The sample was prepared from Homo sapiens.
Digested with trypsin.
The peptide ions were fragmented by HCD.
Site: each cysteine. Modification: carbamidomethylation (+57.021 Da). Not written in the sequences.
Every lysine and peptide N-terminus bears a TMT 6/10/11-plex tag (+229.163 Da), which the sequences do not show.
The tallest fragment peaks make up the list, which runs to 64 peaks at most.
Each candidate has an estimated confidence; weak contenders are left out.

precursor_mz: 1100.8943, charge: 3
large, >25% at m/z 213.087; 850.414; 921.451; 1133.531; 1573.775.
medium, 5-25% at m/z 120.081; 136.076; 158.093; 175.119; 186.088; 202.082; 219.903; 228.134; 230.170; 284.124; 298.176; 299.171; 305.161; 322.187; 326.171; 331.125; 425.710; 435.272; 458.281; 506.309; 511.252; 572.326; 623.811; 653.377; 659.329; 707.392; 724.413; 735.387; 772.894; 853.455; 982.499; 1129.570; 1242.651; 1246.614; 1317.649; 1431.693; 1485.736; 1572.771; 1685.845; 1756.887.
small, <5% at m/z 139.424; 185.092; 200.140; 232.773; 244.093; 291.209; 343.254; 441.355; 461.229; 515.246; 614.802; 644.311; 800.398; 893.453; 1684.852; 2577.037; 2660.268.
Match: LDNYDAPDIANIAISNELFEEAFAIFR
Confidence in the match: near certain
Formula: C148[13C]4H227N34[15N]O47; Calculated mass: 3299.6553 Da; Precursor error: +1.7 ppm; Intensity explained: 86%; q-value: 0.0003; Measured neutral mass: 3299.661 Da; Order taken from the database: P7-D8, N16-E17
Peak assignments:
F immonium 120.081
Y immonium 136.076
y1-NH3 158.093
y1 175.119
internal-PD-CO 185.092
internal-AN 186.088
internal-NI-CO 200.140
internal-SN 202.082
internal-PD 213.087
internal-NI 228.134
whole tag 230.170
internal-NE 244.093
internal-DAP 284.124
internal-IAN 299.171
y2-NH3 305.161
y2 322.187
internal-PDI 326.171
internal-SNE 331.125
b1 343.254
y3 435.272
b2 458.281
y4 506.309
internal-PDIAN 511.252
b3 572.326
y5 653.377
y6-NH3 707.392
y6 724.413
b4 735.387
b5 850.414
y7 853.455
a6 893.453
b6 921.451
y8 982.499
y9 1129.570
b8 1133.531
y10 1242.651
b9 1246.614
b10 1317.649
b11 1431.693
y12 1485.736
y13 1572.771
y13 M+1 1573.775
y14 1685.845
y15 1756.887